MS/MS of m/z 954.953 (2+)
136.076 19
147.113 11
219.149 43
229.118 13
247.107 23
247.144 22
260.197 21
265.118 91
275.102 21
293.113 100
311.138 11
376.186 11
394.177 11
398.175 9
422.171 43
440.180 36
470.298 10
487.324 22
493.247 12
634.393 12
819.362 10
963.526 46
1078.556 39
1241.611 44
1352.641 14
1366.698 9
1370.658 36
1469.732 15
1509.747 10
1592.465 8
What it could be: {"EYFVEYDGGNTFNILK": "confident"}
Modified residues: none
Calculated monoisotopic mass: 1907.8941 Da
Bond coverage: 10 of 15
Cleavage: one end was not made by the enzyme
Residues whose order the peaks leave open: E1-Y2, G8-T11, N13-I14
Fragment annotation: 293.113 b2, 265.118 a2, 963.526 y9, 1241.611 y11, 219.149 FV-CO internal, 422.171 b3-H2O, 1078.556 y10, 1370.658 y12, 440.180 b3, 487.324 y4, 247.144 FV internal, 275.102 b2-H2O, 260.197 y2, 136.076 imm. Y, 1469.732 y13, 1352.641 y12-H2O, 229.118 VE internal, 634.393 y5, 376.186 FVE internal, 147.113 y1, 311.138 YF internal, 470.298 y4-NH3

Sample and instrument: The biological source of the sample is Rattus norvegicus. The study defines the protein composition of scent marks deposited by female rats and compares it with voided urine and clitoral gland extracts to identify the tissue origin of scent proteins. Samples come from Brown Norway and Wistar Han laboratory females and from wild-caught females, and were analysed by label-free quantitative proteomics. Recorded for this sample: method: nanoLC-MS/MS, data-dependent acquisition, label-free. The proteins had been digested by trypsin.